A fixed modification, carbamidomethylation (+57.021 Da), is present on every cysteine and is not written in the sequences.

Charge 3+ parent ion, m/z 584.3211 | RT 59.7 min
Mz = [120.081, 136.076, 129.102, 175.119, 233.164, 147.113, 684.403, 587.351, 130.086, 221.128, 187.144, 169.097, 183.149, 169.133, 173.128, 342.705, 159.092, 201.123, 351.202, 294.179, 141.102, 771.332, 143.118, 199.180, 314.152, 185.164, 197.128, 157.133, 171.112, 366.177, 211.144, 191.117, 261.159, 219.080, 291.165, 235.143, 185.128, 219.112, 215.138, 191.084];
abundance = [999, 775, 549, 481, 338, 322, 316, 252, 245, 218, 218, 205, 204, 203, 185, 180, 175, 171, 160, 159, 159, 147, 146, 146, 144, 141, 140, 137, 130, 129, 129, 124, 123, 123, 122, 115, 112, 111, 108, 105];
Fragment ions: 175.12 is y1 +R | 587.35 is y5 | 294.18 is y5++ | 684.40 is y6 +P | 342.71 is y6++ | 366.18 is b3 +EVH | 201.12 is a2 | 136.08 is imm Y
Top candidate: EVHLSYAPAVPPTITR, fairly confident
Chemical formula: C80H127N21O23 | Calculated mass: 1749.9414 Da | Error: +0.1 ppm | Intensity explained: 28% | Protein match: Putative Nitrite reductase (NO-forming) (BN381_80376, R4Z731) | Observed mass: 1749.941 Da | Order taken from the database: E1-H3, L4-V10, P12-T15

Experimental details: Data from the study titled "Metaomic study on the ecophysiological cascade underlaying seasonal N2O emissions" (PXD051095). Sample conditions: organism: wastewater treatment plant microbial community; extract: total protein, tryptic peptides. Proteins were cut into peptides with trypsin. The instrument was Q Exactive Plus, and the fragmentation method was HCD.